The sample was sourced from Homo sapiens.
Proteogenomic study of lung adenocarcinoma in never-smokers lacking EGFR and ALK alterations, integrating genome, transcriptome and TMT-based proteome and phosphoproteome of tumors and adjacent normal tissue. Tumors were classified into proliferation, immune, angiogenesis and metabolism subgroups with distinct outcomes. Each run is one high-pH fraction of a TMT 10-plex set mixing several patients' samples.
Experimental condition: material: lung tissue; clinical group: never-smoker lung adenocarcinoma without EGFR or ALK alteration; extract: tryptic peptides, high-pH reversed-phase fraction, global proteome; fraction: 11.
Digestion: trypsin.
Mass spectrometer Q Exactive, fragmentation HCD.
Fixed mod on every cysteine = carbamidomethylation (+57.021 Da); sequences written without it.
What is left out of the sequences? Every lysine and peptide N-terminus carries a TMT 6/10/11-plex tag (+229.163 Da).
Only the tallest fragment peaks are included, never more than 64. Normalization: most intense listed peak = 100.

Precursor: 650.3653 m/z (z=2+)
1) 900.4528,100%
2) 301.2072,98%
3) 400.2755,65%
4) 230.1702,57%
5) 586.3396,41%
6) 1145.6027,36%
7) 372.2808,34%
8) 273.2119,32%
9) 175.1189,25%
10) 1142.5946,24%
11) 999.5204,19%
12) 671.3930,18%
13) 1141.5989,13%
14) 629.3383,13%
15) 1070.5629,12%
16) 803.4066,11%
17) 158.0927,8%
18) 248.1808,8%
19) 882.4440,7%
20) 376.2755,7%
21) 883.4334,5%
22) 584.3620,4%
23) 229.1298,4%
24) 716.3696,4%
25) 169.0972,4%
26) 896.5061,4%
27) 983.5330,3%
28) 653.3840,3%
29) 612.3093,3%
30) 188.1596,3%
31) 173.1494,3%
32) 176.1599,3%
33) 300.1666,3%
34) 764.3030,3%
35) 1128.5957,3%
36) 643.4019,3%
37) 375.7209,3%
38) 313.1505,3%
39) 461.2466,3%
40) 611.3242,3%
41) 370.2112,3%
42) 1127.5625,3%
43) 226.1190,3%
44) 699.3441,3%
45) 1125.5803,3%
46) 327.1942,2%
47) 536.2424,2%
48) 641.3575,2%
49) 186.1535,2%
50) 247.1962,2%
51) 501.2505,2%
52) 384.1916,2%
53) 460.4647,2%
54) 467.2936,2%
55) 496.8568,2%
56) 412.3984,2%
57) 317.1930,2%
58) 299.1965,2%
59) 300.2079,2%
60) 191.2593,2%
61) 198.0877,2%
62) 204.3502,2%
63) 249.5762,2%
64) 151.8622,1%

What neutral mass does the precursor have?
Taking the proton mass 1.00728 off the m/z and then multiplying by 2 gives 1298.716 Da.

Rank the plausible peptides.
AVPSSPAGSAAR
Estimated probability: 99%

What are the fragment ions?
y1 = 175.1189; y3 = 317.1930; y5 = 461.2466; y7 = 629.3383; y8 = 716.3696; y9 = 803.4066; y10 = 900.4528; y11 = 999.5204; b1 = 301.2072; b2 = 400.2755; b4 = 584.3620; b5 = 671.3930; b8 = 896.5061; b9 = 983.5330; y1-NH3 = 158.0927; y2-NH3 = 229.1298; y3-NH3 = 300.1666; y7-H2O = 611.3242; y7-NH3 = 612.3093; y8-NH3 = 699.3441; y10-H2O = 882.4440; y10-NH3 = 883.4334; b5-H2O = 653.3840; a1 = 273.2119; a2 = 372.2808; a5 = 643.4019; precursor-H2O++ = 641.3575; internal PA = 169.0972; internal PAG = 226.1190; internal SPAG = 313.1505; whole tag = 230.1702

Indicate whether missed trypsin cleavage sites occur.
No.

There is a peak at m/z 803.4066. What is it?
The ion at m/z 803.4066 is y9, corresponding to the last 9 residues (SSPAGSAAR), charge 1+.

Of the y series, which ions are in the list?
y1, y3, y5, y7, y8, y9, y10 and y11.

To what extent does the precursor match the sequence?
Calculated m/z: 650.3646; error: +1.1 ppm.